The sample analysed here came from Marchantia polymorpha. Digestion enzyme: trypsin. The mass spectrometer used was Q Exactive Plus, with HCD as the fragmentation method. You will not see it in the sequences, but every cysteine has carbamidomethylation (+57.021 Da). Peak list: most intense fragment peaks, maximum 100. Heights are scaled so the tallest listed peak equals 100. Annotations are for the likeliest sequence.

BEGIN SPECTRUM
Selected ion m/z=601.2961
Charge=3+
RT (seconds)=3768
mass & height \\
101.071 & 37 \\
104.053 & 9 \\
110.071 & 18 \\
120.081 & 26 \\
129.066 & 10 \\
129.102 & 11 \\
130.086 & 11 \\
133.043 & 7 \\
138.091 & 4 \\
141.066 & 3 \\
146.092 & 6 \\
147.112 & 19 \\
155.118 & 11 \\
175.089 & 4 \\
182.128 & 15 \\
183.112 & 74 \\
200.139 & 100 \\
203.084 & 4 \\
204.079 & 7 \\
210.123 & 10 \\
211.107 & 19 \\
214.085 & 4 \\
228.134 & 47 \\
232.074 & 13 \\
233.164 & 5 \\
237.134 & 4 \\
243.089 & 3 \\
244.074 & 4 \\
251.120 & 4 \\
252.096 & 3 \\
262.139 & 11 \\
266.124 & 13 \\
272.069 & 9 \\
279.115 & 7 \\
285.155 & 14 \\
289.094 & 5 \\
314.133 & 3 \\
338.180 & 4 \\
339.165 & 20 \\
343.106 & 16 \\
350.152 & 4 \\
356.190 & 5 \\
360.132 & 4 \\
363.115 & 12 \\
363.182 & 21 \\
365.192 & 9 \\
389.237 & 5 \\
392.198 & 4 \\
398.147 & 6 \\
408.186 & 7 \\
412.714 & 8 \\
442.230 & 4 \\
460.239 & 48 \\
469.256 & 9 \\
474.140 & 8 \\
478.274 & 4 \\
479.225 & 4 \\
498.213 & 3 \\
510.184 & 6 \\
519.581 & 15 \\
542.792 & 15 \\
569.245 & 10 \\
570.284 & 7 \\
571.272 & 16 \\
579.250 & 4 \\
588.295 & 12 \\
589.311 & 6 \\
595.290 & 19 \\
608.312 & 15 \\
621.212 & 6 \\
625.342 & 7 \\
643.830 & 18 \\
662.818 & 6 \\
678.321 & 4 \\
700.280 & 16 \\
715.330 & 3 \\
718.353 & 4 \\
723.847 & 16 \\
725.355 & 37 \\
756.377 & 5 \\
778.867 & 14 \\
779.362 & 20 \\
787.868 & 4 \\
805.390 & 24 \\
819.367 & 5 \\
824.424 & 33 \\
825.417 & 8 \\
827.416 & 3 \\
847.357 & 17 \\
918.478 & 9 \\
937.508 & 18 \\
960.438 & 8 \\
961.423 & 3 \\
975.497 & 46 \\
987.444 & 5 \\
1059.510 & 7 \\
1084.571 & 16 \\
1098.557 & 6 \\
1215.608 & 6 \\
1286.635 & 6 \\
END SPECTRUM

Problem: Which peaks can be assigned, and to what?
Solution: 147.112 y1 +K | 262.139 y2 +D | 363.182 y3 +T | 460.239 y4 +P | 588.295 y5 +Q | 725.355 y6 +H | 824.424 y7 +V | 412.714 y7(2+) | 937.508 y8 +I | 469.256 y8(2+) | 1084.571 y9 +F | 542.792 y9(2+) | 1215.608 y10 +M | 608.312 y10(2+) | 1286.635 y11 +A | 643.830 y11(2+) | 723.847 y12(2+) +C | 787.868 y13(2+) +Q | 228.134 b2 +QV | 356.190 b3 +Q | 129.102 y1-H2O | 130.086 y1-NH3 | 442.230 y4-H2O | 570.284 y5-H2O | 571.272 y5-NH3 | 715.330 y12-NH3(2+) | 778.867 y13-H2O(2+) | 779.362 y13-NH3(2+) | 210.123 b2-H2O | 211.107 b2-NH3 | 338.180 b3-H2O | 339.165 b3-NH3 | 498.213 b4-H2O | 569.245 b5-H2O | 700.280 b6-H2O | 847.357 b7-H2O | 960.438 b8-H2O | 961.423 b8-NH3 | 1059.510 b9-H2O | 662.818 b11-H2O(2+) | 819.367 b14-H2O(2+) | 101.071 a1 | 200.139 a2 | 595.290 precursor-H2O(3+) | 175.089 internal AM-CO | 203.084 internal AM | 204.079 internal CA-CO | 232.074 internal CA | 237.134 internal VH | 251.120 internal MF-CO | 266.124 internal HQ | 279.115 internal MF | 289.094 internal QC | 314.133 internal PTD | 350.152 internal AMF | 360.132 internal QCA | 363.115 internal CAM | 365.192 internal VHQ | 392.198 internal MFI | 478.274 internal IVHQ | 510.184 internal CAMF | 104.053 immonium M | 110.071 immonium H | 120.081 immonium F | 133.043 immonium C(cam)

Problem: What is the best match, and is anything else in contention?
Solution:
1. QVQCAMFIVHQPTDK | 99%

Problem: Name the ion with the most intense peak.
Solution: The peak at m/z 200.139 is the ion a2, which here means the first 2 residues (QV), charge 1+, minus CO.

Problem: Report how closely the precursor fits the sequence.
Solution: Calc. m/z 601.2956, error +0.8 ppm.

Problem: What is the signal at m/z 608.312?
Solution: m/z 608.312 is identified as y10(2+), representing the last 10 residues (MFIVHQPTDK), charge 2+.

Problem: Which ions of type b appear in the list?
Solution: b2 and b3.